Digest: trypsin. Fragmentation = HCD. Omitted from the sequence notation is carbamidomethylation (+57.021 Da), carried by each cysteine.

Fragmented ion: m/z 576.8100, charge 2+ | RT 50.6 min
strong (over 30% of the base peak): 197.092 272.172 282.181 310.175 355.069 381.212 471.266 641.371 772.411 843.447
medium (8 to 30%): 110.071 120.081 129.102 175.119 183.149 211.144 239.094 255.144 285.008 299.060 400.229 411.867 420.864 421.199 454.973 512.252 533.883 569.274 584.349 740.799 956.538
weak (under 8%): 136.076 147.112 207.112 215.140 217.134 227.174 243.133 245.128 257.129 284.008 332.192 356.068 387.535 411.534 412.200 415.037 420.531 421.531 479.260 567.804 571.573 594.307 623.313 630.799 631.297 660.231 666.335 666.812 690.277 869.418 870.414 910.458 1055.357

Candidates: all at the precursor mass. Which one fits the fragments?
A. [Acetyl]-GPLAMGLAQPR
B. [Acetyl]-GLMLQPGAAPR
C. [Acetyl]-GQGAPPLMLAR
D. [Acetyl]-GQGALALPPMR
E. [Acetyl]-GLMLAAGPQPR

Best fit: A
Matched b and y ion counts: 14 for A, 3 for B, 1 for C, 1 for D and 3 for E.

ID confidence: confident
Annotation: 641.371 (y6); 310.175 (b3); 772.411 (y7); 381.212 (b4); 843.447 (y8); 197.092 (b2); 282.181 (a3); 272.172 (y2); 471.266 (y4); 569.274 (b6); 183.149 (int PL-CO); 400.229 (y3); 584.349 (y5); 211.144 (int PL); 175.119 (y1); 255.144 (y2-NH3); 956.538 (y9); 512.252 (b5); 567.804 (p-H2O 2+)